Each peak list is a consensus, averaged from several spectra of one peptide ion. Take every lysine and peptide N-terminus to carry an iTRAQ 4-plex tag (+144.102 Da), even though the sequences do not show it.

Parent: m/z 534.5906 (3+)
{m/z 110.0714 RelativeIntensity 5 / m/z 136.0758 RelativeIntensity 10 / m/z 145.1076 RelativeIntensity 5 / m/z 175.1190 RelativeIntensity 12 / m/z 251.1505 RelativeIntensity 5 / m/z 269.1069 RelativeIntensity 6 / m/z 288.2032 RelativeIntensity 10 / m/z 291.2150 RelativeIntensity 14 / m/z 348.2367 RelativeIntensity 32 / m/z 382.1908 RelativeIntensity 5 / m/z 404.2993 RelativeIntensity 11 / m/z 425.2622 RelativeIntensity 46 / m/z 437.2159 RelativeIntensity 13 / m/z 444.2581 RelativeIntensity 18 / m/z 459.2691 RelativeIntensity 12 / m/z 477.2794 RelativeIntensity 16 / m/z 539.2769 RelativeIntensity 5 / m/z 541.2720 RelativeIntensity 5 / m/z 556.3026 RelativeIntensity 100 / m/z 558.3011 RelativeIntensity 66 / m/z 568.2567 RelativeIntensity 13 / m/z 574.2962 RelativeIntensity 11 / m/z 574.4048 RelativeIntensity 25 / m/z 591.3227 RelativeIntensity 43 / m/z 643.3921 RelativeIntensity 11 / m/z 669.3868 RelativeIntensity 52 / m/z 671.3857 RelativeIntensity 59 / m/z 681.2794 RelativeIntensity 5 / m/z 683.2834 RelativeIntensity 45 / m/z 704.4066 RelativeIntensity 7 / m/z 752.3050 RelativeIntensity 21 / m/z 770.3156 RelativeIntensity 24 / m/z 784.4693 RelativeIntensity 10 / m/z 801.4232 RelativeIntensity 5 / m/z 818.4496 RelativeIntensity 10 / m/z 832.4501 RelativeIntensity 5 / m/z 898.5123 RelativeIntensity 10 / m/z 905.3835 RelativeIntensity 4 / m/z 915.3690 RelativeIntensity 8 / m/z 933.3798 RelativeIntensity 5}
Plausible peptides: {"EYMDSYLMHLR": "99%"}
Modifications: only the fixed ones | Formula: C68[13C]3H108N17[15N]O20S2 | Calculated monoisotopic mass: 1600.7500 Da
Ions assigned: Imm-H (110.07), Imm-Y (136.08), cleaved tag (145.11), y(1) (175.12), internal HL (251.15), internal MH (269.11), y(2) (288.20), internal LMH (382.19), y(3) (425.26), b(2) (437.22), y(4)-17 (539.28), y(4) (556.30), b(3) (568.26), y(5) (669.39), b(4) (683.28), b(5)-18 (752.31), b(5) (770.32), y(6) (832.45), a(6) (905.38), b(6)-18 (915.37), b(6) (933.38)

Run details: Sample: Plasmodium falciparum. MS/MS fragmentation: HCD.